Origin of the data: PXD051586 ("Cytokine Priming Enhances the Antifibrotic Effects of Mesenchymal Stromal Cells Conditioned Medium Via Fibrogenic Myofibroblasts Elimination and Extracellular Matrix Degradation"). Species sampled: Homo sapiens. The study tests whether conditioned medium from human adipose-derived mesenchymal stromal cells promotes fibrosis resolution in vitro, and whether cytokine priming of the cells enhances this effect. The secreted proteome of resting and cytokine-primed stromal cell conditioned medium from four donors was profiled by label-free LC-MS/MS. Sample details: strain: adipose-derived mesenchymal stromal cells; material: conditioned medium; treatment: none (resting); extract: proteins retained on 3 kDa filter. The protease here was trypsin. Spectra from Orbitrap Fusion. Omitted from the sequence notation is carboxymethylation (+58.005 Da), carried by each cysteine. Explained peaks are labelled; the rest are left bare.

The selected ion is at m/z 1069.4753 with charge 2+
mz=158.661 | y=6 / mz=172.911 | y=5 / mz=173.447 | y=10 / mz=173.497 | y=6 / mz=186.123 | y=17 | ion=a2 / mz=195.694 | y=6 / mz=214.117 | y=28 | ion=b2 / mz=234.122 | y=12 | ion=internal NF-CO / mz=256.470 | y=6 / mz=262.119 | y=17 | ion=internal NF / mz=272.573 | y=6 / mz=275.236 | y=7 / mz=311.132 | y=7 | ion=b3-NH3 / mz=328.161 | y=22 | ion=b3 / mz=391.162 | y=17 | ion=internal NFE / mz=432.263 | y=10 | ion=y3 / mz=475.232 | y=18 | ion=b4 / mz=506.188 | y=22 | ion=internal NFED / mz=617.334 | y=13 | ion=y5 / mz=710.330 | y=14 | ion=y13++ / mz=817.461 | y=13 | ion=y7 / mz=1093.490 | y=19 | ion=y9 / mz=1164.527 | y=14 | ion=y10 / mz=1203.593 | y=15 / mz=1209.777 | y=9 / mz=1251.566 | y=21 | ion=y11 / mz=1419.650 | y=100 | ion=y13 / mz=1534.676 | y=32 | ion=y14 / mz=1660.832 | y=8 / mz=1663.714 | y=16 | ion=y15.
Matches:
- NVNFEDPASACDSINAWVK, 0.99
Modifications: only the fixed ones; Monoisotopic mass: 2136.9422 Da; Precursor error: -2.9 ppm; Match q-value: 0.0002; Taxon: Homo sapiens; Stretches of unproven order: N1-V2, P7-A8, C11-D12, S13-I14, N15-A16, W17-K19